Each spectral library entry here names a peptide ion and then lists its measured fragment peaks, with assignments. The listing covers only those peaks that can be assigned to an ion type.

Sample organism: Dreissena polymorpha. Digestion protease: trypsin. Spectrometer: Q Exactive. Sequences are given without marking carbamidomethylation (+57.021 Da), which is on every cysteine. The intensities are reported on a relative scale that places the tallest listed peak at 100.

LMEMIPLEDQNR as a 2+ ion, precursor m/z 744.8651
104.053 6 immonium M
175.119 14 y1
217.137 23 a2
245.132 24 b2
374.174 39 b3
392.129 9 int MEM
417.219 14 y3
436.215 2 y7 2+
505.215 10 b4
532.245 7 y4
661.282 4 y5
854.406 5 y7-NH3
871.426 100 y7
984.518 15 y8
1115.562 7 y9
1244.591 8 y10
How sure: firm

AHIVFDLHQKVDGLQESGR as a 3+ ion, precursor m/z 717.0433
175.119 19 y1
181.109 17 a2
185.164 9 int IV-CO
201.123 8 int DL-CO
209.103 100 b2
213.159 5 int IV
223.155 13 int HI-CO
229.118 8 int DL
251.150 16 int HI
319.169 9 y3
322.187 38 b3
677.345 10 y12 2+
683.357 7 b6
702.365 5 b12 2+
733.891 9 y13 2+
746.377 37 y7
861.404 23 y8
864.927 5 y15 2+
914.484 17 y16 2+
960.467 32 y9
962.503 5 y17-NH3 2+
971.009 16 y17 2+
1088.563 25 y10
1216.622 20 y11
1353.675 5 y12
How sure: firm

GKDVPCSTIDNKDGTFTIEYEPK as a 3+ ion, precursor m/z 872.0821
186.124 44 b2
187.108 12 y3 2+
226.155 21 y2-H2O
230.096 9 int PC-CO
244.166 100 y2
258.091 23 int PC
283.140 34 b3-H2O
301.150 62 b3
345.121 11 int PCS
355.197 23 y3-H2O
372.226 33 a4
382.207 6 b4-H2O
400.219 54 b4
446.171 9 int PCST
536.272 19 y4
665.314 18 y5
674.280 27 int PCSTID
778.397 11 y6
979.465 7 y17 2+
1026.511 13 y8
1073.496 8 b10
1099.007 6 y19-H2O 2+
1099.514 10 y19-H2O 2+ iso1
1108.017 31 y19 2+
1184.581 24 y10
1299.607 27 y11
1541.746 9 y13
1656.776 9 y14
How sure: firm